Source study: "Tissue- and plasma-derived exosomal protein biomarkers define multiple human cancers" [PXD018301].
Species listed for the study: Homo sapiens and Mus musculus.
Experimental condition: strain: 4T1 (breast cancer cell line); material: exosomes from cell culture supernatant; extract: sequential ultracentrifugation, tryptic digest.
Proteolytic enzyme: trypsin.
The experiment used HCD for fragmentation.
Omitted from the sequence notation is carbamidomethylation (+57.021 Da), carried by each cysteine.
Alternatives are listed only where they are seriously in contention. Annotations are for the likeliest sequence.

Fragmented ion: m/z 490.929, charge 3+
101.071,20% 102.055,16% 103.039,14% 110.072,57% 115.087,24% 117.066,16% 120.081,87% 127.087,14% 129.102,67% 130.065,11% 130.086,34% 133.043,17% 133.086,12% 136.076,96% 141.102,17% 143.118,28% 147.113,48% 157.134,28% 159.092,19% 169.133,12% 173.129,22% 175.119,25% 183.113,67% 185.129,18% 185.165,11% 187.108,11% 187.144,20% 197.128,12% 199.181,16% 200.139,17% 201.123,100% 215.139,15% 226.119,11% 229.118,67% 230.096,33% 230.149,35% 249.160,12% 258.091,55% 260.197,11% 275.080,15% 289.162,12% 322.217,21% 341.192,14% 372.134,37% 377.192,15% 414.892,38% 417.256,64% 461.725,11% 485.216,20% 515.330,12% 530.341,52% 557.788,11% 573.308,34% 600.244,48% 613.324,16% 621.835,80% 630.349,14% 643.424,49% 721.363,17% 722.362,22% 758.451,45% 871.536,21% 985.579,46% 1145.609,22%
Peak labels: 147.11 is y(1) +K, 417.26 is y(3) +NR, 530.34 is y(4) +I, 643.42 is y(5) +L, 322.22 is y(5)++, 758.45 is y(6) +D, 871.54 is y(7) +L, 985.58 is y(8) +N, 1145.61 is y(9) +C, 573.31 is y(9)++, 621.84 is y(10)++ +P, 414.89 is y(10)+++, 229.12 is b(2) +LD, 600.24 is b(5) +PCN, 129.10 is y(1)-H2O, 130.09 is y(1)-NH3, 613.32 is y(10)-NH3++, 201.12 is a(2), 372.13 is internal PCN, 485.22 is internal PCNL, 133.04 is imm(C(cam))
Best hit: LDPCNLDLINRK, 99%
Mods: only the fixed ones | Bonds covered: 9 of 11 | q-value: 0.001 | Neutral mass: 1469.765 Da | Peptide ends: one end was not made by the enzyme | Residues the ladder does not order: L1-D2, N10-R11